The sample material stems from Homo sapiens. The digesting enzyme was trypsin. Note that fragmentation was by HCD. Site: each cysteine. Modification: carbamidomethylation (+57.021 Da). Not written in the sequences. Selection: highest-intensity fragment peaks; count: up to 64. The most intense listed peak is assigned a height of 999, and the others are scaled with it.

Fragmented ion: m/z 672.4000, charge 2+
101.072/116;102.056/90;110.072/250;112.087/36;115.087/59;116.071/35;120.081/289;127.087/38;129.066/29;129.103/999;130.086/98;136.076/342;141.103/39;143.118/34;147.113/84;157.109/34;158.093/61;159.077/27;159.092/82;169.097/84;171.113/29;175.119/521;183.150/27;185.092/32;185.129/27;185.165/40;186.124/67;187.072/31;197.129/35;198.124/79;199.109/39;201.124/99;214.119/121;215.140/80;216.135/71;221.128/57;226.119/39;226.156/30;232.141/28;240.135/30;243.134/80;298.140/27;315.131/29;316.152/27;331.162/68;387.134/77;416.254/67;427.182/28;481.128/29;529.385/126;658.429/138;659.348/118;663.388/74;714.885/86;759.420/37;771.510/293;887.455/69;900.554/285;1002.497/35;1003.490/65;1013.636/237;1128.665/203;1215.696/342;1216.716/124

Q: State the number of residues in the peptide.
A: It contains 11 residues.

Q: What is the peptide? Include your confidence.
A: KSDLEIELLKR
Chance of being right: 99%

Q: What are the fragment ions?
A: {"175.119": "y1+", "529.385": "y4+", "658.429": "y5+", "771.510": "y6+", "900.554": "y7+", "1013.636": "y8+", "1128.665": "y9+", "1215.696": "y10+", "216.135": "b2+", "331.162": "b3+", "157.109": "y1-H2O+", "158.093": "y1-NH3+", "198.124": "b2-H2O+", "199.109": "b2-NH3+", "663.388": "precursor-H2O++", "298.140": "internal SDL-H2O", "316.152": "internal SDL", "102.056": "imm. E", "112.087": "imm. R-NH3"}

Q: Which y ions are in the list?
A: y1, y4, y5, y6, y7, y8, y9 and y10.

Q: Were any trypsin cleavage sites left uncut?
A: 2, after K1 and K10.

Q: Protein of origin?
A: Protein FAM107B (FAM107B, Q9H098), residues 77 to 87.